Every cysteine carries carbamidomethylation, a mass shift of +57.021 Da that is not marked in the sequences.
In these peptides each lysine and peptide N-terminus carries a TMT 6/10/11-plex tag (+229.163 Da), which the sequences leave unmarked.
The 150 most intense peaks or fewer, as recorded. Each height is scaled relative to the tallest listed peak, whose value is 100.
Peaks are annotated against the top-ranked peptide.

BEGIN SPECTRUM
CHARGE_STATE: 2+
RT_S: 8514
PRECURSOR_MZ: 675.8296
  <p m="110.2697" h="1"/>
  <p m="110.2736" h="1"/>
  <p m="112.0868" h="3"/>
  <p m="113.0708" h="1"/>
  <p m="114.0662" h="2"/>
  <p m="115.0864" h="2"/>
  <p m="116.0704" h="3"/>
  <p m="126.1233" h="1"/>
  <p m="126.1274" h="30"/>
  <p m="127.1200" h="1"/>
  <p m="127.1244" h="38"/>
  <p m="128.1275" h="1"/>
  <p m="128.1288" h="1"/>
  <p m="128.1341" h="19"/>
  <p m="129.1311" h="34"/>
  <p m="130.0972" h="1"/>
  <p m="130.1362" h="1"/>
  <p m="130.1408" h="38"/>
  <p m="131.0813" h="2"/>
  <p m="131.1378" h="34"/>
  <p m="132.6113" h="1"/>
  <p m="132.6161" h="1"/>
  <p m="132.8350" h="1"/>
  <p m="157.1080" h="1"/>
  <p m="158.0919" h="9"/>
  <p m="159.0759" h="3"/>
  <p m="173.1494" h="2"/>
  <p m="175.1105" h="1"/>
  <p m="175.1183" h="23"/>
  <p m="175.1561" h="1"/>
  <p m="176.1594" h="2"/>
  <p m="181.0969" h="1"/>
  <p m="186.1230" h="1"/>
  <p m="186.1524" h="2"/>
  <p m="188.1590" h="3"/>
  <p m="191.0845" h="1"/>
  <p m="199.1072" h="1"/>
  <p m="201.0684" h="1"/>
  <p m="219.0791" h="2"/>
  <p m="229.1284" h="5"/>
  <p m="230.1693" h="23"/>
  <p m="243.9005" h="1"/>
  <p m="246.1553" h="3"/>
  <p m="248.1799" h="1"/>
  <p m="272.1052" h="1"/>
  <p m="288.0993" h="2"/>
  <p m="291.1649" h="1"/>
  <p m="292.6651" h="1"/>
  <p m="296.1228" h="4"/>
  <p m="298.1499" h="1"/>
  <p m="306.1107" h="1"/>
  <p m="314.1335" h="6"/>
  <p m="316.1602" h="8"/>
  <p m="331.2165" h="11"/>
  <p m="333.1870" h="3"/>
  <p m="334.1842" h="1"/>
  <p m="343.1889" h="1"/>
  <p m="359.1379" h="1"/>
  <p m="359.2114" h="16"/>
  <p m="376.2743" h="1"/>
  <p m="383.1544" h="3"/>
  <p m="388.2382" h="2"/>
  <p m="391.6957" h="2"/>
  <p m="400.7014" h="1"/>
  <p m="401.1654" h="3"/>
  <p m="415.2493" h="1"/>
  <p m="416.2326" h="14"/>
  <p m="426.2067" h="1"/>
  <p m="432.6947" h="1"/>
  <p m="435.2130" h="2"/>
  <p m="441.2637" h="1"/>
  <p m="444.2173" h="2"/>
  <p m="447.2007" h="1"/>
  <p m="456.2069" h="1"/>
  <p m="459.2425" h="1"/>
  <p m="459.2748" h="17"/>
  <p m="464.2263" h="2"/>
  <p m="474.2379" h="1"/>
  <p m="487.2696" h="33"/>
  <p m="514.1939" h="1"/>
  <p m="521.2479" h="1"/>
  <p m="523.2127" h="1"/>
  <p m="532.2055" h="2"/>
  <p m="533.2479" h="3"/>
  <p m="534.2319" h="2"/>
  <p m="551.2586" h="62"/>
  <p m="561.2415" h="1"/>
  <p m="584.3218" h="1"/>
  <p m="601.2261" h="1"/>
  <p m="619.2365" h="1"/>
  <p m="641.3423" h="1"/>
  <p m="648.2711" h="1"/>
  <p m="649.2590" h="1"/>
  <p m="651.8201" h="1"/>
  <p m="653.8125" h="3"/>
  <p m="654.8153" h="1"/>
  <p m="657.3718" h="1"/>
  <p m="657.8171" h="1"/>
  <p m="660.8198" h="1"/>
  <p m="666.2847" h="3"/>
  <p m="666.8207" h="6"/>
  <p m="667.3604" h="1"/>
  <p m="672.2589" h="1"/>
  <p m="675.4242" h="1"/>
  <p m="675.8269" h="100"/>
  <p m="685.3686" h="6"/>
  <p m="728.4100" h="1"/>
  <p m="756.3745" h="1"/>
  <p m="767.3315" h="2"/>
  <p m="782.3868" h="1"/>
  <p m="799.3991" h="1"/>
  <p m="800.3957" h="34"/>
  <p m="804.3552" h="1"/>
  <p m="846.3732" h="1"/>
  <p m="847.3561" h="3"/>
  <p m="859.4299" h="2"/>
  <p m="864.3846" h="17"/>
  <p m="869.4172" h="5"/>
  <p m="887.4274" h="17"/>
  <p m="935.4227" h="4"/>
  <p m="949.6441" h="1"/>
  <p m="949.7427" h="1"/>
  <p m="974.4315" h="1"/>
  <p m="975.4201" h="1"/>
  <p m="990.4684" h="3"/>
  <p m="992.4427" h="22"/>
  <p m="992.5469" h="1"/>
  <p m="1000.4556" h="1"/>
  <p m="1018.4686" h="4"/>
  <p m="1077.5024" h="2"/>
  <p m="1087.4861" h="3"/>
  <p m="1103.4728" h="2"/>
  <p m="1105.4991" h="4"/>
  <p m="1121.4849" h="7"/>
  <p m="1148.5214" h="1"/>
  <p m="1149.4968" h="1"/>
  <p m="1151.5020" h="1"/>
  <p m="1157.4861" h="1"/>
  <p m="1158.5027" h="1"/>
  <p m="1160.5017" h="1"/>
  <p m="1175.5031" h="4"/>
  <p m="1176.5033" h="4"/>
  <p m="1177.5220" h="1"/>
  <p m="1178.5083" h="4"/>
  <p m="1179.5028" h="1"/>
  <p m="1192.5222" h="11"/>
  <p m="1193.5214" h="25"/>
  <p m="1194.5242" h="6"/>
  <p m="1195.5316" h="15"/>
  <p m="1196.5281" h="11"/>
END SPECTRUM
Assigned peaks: {"175.1183": "y1 +R", "246.1553": "y2 +A", "333.1870": "y3 +S", "464.2263": "y4 +M", "551.2586": "y5 +S", "666.2847": "y6 +D", "767.3315": "y7 +T", "864.3846": "y8 +P", "432.6947": "y8(2+)", "935.4227": "y9 +A", "992.4427": "y10 +G", "359.2114": "b1 +E", "416.2326": "b2 +G", "487.2696": "b3 +A", "584.3218": "b4 +P", "685.3686": "b5 +T", "800.3957": "b6 +D", "887.4274": "b7 +S", "1018.4686": "b8 +M", "1105.4991": "b9 +S", "157.1080": "y1-18", "158.0919": "y1-17", "229.1284": "y2-17", "316.1602": "y3-17", "447.2007": "y4-17", "533.2479": "y5-18", "534.2319": "y5-17", "648.2711": "y6-18", "649.2590": "y6-17", "846.3732": "y8-18", "847.3561": "y8-17", "974.4315": "y10-18", "975.4201": "y10-17", "667.3604": "b5-18", "782.3868": "b6-18", "869.4172": "b7-18", "1000.4556": "b8-18", "1087.4861": "b9-18", "331.2165": "a1", "388.2382": "a2", "459.2748": "a3", "657.3718": "a5", "859.4299": "a7", "990.4684": "a8", "1077.5024": "a9", "666.8207": "precursor-18(2+)", "675.8269": "precursor(2+)", "131.0813": "internal-SA-28", "159.0759": "internal-SA", "181.0969": "internal-PT-18", "191.0845": "internal-SM-28", "199.1072": "internal-PT", "201.0684": "internal-SM-18", "219.0791": "internal-SM", "288.0993": "internal-SMS-18", "296.1228": "internal-PTD-18", "306.1107": "internal-SMS", "314.1335": "internal-PTD", "401.1654": "internal-PTDS", "532.2055": "internal-PTDSM", "619.2365": "internal-PTDSMS", "112.0868": "Imm-R-17", "230.1693": "intact tag", "126.1233": "reporter ion", "126.1274": "reporter ion", "127.1200": "reporter ion", "127.1244": "reporter ion", "128.1275": "reporter ion", "128.1288": "reporter ion", "128.1341": "reporter ion", "129.1311": "reporter ion", "130.1362": "reporter ion", "130.1408": "reporter ion", "131.1378": "reporter ion"}
First choice: EGAPTDSMSAR (almost certain, 99%)
Chemical formula: C51[13C]4H92N15[15N]O21S
Monoisotopic mass: 1349.6448 Da
Explained intensity: 82%
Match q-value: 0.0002
Source protein: Flagellar associated protein (CHLRE_05g245701v5, A0A2K3DS96)
Residues: 623-633
Organism: Chlamydomonas reinhardtii

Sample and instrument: Source organism: Chlamydomonas reinhardtii. Protein digestion was performed with trypsin. Fragmentation was carried out by HCD.